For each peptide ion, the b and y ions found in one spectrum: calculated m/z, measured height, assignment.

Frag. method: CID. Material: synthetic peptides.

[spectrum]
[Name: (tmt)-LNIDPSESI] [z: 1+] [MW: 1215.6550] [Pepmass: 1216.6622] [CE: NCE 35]
457.297   7 (b2)
532.261   1 (y5)
570.381   7 (b3)
685.408   100 (b4)
782.461   1 (b5)
869.493   3 (b6)
998.536   18 (b7)
1085.568   10 (b8)

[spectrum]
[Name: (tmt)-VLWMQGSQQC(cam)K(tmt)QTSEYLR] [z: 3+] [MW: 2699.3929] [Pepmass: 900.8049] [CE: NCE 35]
329.239   24 (b1)
442.323   29 (b2)
451.266   14 (y3)
580.309   5 (y4)
627.356   6 (y8++)
628.402   31 (b3)
667.341   10 (y5)
707.372   10 (y9++)
759.443   19 (b4)
768.389   12 (y6)
771.401   10 (y10++)
835.430   9 (y11++)
878.946   23 (y12++)
887.501   15 (b5)
902.984   3 (b11++)
907.457   7 (y13++)
944.523   9 (b6)
967.013   12 (b12++)
971.486   21 (y14++)
1017.537   12 (b13++)
1031.555   7 (b7)
1037.006   49 (y15++)
1061.053   10 (b14++)
1125.574   39 (b15++)
1130.046   76 (y16++)
1159.613   6 (b8)
1186.588   100 (y17++)
1207.106   20 (b16++)
1253.705   6 (y8)
1263.648   22 (b17++)
1287.672   6 (b9)
1413.736   5 (y9)
1447.702   2 (b10)
1541.794   2 (y10)
1813.906   2 (y13)

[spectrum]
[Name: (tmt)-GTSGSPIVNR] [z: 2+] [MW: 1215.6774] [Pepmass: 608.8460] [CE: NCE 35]
175.119   7 (y1)
287.192   10 (b1)
289.162   4 (y2)
343.203   2 (y6++)
371.714   8 (y7++)
388.230   16 (y3)
415.230   8 (y8++)
475.271   10 (b3)
501.314   2 (y4)
532.293   12 (b4)
598.367   14 (y5)
619.325   41 (b5)
685.399   7 (y6)
716.378   2 (b6)
742.421   16 (y7)
829.462   100 (b7)
928.530   42 (b8)
930.500   16 (y9)
1042.573   44 (b9)

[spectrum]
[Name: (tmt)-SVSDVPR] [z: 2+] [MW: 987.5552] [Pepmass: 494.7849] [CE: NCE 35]
175.119   8 (y1)
272.172   7 (y2)
317.202   2 (b1)
336.687   2 (y6++)
371.240   77 (y3)
416.271   3 (b2)
486.267   19 (y4)
503.303   3 (b3)
573.299   2 (y5)
618.330   100 (b4)
672.367   2 (y6)
717.398   12 (b5)
814.451   4 (b6)

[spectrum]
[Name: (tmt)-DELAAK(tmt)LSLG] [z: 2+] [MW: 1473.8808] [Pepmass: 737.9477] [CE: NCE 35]
345.197   15 (b1)
373.752   3 (y5++)
389.239   1 (y4)
409.271   3 (y6++)
444.789   2 (y7++)
474.240   25 (b2)
543.832   63 (b6++)
565.853   2 (y9++)
587.324   21 (b3)
600.374   38 (b7++)
643.890   100 (b8++)
658.361   20 (b4)
700.432   83 (b9++)
746.497   15 (y5)
817.534   16 (y6)
888.572   18 (y7)
1001.656   17 (y8)
1086.656   2 (b6)
1130.698   13 (y9)
1199.740   1 (b7)

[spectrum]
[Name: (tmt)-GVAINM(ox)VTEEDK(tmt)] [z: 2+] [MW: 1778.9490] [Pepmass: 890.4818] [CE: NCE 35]
287.192   8 (b1)
376.276   100 (y1)
386.260   23 (b2)
457.297   31 (b3)
491.303   22 (y2)
570.381   34 (b4)
605.795   1 (y8++)
620.345   26 (y3)
684.424   19 (b5)
747.390   3 (y11++)
749.388   16 (y4)
831.460   12 (b6)
850.436   72 (y5)
930.528   13 (b7)
949.504   18 (y6)
1031.576   6 (b8)
1096.539   14 (y7)
1160.618   12 (b9)
1210.582   27 (y8)
1289.661   11 (b10)
1323.666   14 (y9)
1394.703   16 (y10)
1404.688   57 (b11)
1493.772   2 (y11)

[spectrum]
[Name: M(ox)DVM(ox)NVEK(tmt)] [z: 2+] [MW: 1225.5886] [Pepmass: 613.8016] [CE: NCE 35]
263.070   8 (b2)
362.138   19 (b3)
376.276   36 (y1)
433.236   5 (y5++)
482.770   10 (y6++)
505.318   100 (y2)
509.173   14 (b4)
540.284   4 (y7++)
604.387   33 (y3)
623.216   4 (b5)
718.430   23 (y4)
722.285   41 (b6)
851.327   10 (b7)
865.465   28 (y5)
964.534   5 (y6)
1079.560   1 (y7)

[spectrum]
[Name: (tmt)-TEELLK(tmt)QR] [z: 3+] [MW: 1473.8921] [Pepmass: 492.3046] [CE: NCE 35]
175.119   9 (y1)
303.178   3 (y2)
330.721   2 (y3++)
331.218   3 (b1)
387.263   3 (y4++)
443.805   63 (y5++)
460.260   14 (b2)
508.327   22 (y6++)
572.848   12 (y7++)
586.868   44 (b6++)
589.303   33 (b3)
650.897   42 (b7++)
660.435   100 (y3)
702.387   15 (b4)
815.471   2 (b5)

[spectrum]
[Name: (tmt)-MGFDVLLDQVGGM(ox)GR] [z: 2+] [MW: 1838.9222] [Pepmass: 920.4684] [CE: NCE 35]
361.211   5 (b1)
418.232   5 (b2)
565.301   8 (b3)
638.322   5 (y12++)
680.328   80 (b4)
720.346   35 (y7)
779.396   18 (b5)
835.373   5 (y8)
892.480   22 (b6)
948.457   8 (y9)
1005.564   18 (b7)
1061.541   8 (y10)
1120.591   100 (b8)
1160.609   32 (y11)
1248.650   8 (b9)
1275.636   5 (y12)
1347.718   10 (b10)
1404.740   5 (b11)
1461.761   2 (b12)
1479.726   5 (y14)

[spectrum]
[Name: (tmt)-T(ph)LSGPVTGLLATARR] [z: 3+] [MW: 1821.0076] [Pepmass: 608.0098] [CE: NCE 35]
175.119   7 (y1)
252.156   1 (y4++)
287.675   2 (y5++)
331.220   2 (y2)
344.217   4 (y6++)
400.759   3 (y7++)
402.257   3 (y3)
411.184   14 (b1)
429.269   5 (y8++)
479.793   6 (y9++)
503.305   17 (y4)
524.268   4 (b2)
529.327   3 (y10++)
574.342   23 (y5)
577.854   11 (y11++)
611.300   3 (b3)
649.881   44 (y13++)
668.322   9 (b4)
687.426   7 (y6)
706.423   100 (y14++)
800.510   2 (y7)
824.455   42 (b14++)
857.532   3 (y8)
864.443   4 (b6)
958.579   1 (y9)
1022.512   6 (b8)
1057.648   2 (y10)
1135.596   3 (b9)

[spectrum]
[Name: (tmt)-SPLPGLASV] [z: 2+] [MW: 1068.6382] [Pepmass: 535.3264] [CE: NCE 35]
205.118   22 (y2)
276.155   13 (y3)
317.202   2 (b1)
543.314   100 (y6)
681.413   7 (b5)
753.451   3 (y8)
794.497   42 (b6)
865.534   58 (b7)

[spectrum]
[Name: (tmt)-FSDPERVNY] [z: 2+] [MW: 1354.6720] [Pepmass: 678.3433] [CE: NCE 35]
377.239   2 (b1)
464.271   2 (b2)
481.251   4 (b6++)
530.785   1 (b7++)
551.294   5 (y4)
579.298   100 (b3)
587.806   4 (b8++)
777.389   100 (y6)
805.393   4 (b5)
979.448   2 (y8)